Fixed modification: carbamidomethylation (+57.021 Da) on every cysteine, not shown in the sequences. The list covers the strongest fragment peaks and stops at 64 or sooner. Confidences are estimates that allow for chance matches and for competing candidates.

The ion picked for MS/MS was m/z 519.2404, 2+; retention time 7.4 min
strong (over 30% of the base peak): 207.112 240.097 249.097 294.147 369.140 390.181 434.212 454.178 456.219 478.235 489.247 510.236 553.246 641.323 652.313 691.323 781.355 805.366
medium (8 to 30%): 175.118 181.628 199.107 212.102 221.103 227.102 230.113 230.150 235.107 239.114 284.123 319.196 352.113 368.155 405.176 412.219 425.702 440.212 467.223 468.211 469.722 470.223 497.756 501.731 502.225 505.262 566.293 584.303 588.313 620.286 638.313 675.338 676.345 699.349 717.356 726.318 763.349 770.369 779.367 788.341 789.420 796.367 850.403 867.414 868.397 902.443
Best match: QQEVVCM(ox)K 0.99
Modifications: oxidation on M7 | Theoretical neutral mass: 1036.4682 Da | Matched intensity: 41% | Cleavages seen: 5 of 7 | Protein match: Dolichyl-phosphate-mannose--protein mannosyltransferase 2 (PMT2, P31382) | Order taken from the database: M7-K8
Labelled peaks:
294.147  y2 +M(ox)K
454.178  y3 +C
553.246  y4 +V
652.313  y5 +V
781.355  y6 +E
584.303  b5
230.150  y2-CH4SO
390.181  y3-CH4SO
489.247  y4-CH4SO
588.313  y5-CH4SO
717.356  y6-CH4SO
763.349  y6-H2O
239.114  b2-H2O
240.097  b2-NH3
368.155  b3-H2O
369.140  b3-NH3
467.223  b4-H2O
468.211  b4-NH3
566.293  b5-H2O
726.318  b6-H2O
510.236  precursor-H2O++
Further peaks fit a co-eluting peptide: AYNADADTAK/2 at m/z 520.24, with b2 235.107, y3 319.196, y5 505.262, y6 620.286, y7 691.323, y8 805.366

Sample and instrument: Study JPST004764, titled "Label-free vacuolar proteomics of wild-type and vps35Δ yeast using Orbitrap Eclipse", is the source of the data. Sampled organism(s): Saccharomyces cerevisiae. Conditions of this sample: strain: BY4741; material: isolated vacuoles; genotype: wild type; time: stationary phase. Proteins were proteolysed with trypsin. Spectra were recorded on Orbitrap Eclipse using HCD fragmentation.